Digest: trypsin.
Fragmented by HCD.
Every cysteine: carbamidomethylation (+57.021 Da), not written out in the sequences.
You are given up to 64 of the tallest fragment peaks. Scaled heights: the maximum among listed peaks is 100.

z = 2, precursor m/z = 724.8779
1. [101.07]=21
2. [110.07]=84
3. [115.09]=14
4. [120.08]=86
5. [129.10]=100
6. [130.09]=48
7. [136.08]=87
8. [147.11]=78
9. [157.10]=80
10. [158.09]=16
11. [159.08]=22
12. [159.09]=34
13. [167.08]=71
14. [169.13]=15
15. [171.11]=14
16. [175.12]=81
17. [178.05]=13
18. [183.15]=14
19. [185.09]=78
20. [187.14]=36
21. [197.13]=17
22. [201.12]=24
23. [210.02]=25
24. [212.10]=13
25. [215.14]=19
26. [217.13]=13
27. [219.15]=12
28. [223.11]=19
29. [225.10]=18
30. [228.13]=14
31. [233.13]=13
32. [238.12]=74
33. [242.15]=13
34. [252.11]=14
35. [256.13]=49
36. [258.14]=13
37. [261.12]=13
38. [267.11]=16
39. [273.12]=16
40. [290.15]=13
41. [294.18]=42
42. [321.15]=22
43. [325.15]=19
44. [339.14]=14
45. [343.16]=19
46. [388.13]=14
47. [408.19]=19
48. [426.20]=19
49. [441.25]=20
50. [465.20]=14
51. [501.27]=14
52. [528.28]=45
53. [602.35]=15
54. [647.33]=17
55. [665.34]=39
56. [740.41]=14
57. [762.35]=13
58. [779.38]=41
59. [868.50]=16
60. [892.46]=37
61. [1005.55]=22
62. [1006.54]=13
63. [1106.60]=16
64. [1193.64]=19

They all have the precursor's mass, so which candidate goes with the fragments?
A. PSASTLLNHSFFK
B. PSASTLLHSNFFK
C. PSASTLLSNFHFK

A (PSASTLLNHSFFK). Matched b and y ions per candidate: 13 for A, 11 for B and 10 for C.

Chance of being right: 99%
Peaks accounted for: 110.07 Imm-H, 120.08 Imm-F, 129.10 y1-H2O, 130.09 y1-NH3, 147.11 y1, 157.10 a2, 159.08 int. SA, 167.08 b2-H2O, 185.09 b2, 187.14 int. TL-CO, 197.13 int. TL-H2O, 215.14 int. TL, 225.10 int. HS, 228.13 a3, 238.12 b3-H2O, 252.11 int. NH, 256.13 b3, 294.18 y2, 325.15 b4-H2O, 343.16 b4, 426.20 b5-H2O, 441.25 y3, 528.28 y4, 647.33 y5-H2O, 665.34 y5, 762.35 y6-NH3, 779.38 y6, 892.46 y7, 1005.55 y8, 1106.60 y9, 1193.64 y10